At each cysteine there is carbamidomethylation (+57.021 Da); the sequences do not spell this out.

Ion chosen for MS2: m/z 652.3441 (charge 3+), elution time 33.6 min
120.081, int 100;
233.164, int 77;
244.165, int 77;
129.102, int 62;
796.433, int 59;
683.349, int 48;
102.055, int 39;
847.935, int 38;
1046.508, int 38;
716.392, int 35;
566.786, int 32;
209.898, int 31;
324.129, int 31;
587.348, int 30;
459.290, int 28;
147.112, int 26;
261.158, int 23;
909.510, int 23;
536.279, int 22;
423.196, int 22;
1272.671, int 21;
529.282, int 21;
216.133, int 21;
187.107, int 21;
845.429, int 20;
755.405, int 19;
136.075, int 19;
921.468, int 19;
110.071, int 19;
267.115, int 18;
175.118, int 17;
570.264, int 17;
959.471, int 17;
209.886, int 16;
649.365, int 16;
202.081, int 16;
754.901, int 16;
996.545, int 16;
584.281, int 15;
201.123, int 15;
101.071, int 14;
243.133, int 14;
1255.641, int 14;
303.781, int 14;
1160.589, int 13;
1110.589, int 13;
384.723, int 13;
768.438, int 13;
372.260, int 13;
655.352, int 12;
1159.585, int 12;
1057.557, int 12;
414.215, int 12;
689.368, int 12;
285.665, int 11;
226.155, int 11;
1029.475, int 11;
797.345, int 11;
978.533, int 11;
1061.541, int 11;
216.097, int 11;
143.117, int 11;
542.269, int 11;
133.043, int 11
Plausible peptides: unknown
Observed mass: 1954.010 Da

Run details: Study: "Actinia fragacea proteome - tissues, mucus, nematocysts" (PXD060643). The sample is from Actinia fragacea. The sample: extract: SDT buffer protein extract, trypsin digest. Digestion: trypsin. MS instrument: Q Exactive HF | fragmentation: HCD.